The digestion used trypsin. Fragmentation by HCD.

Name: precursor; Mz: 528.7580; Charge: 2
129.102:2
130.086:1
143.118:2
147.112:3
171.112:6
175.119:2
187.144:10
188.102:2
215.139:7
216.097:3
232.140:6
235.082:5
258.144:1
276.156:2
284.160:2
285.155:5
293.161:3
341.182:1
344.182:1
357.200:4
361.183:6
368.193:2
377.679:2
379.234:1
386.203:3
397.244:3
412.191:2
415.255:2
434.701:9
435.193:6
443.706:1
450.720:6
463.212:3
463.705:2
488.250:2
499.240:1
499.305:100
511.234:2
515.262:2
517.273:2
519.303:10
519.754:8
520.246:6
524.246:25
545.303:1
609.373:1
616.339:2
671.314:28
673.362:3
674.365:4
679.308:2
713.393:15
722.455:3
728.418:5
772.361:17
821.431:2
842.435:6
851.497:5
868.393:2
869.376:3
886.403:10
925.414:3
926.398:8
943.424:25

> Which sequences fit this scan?
1. LGNTFYEGR (confidence 0.99)

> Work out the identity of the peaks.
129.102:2 [?]
130.086:1 [?]
143.118:2 [a(2)]
147.112:3 [?]
171.112:6 [b(2)]
175.119:2 [y(1)]
187.144:10 [?]
188.102:2 [internal-NT-CO]
215.139:7 [?]
216.097:3 [internal-NT]
232.140:6 [y(2)]
235.082:5 [?]
258.144:1 [?]
276.156:2 [?]
284.160:2 [?]
285.155:5 [b(3)]
293.161:3 [?]
341.182:1 [?]
344.182:1 [?]
357.200:4 [?]
361.183:6 [y(3)]
368.193:2 [b(4)-H2O]
377.679:2 [y(6)-H2O^2+]
379.234:1 [?]
386.203:3 [b(4)]
397.244:3 [?]
412.191:2 [?]
415.255:2 [?]
434.701:9 [y(7)-H2O^2+]
435.193:6 [y(7)-NH3^2+]
443.706:1 [y(7)^2+]
450.720:6 [?]
463.212:3 [y(8)-H2O^2+]
463.705:2 [y(8)-NH3^2+]
488.250:2 [?]
499.240:1 [?]
499.305:100 [?]
511.234:2 [?]
515.262:2 [b(5)-H2O]
517.273:2 [?]
519.303:10 [?]
519.754:8 [parent-H2O^2+]
520.246:6 [parent-NH3^2+]
524.246:25 [y(4)]
545.303:1 [?]
609.373:1 [?]
616.339:2 [?]
671.314:28 [y(5)]
673.362:3 [?]
674.365:4 [?]
679.308:2 [b(6)-NH3]
713.393:15 [?]
722.455:3 [?]
728.418:5 [?]
772.361:17 [y(6)]
821.431:2 [?]
842.435:6 [?]
851.497:5 [?]
868.393:2 [y(7)-H2O]
869.376:3 [y(7)-NH3]
886.403:10 [y(7)]
925.414:3 [y(8)-H2O]
926.398:8 [y(8)-NH3]
943.424:25 [y(8)]
Likely interfering peptide: TLEPVDQVR [z=2] - b(2) 215.14, b(3) 344.18, y(4) 517.27, y(5) 616.34, y(6) 713.39, y(7) 842.44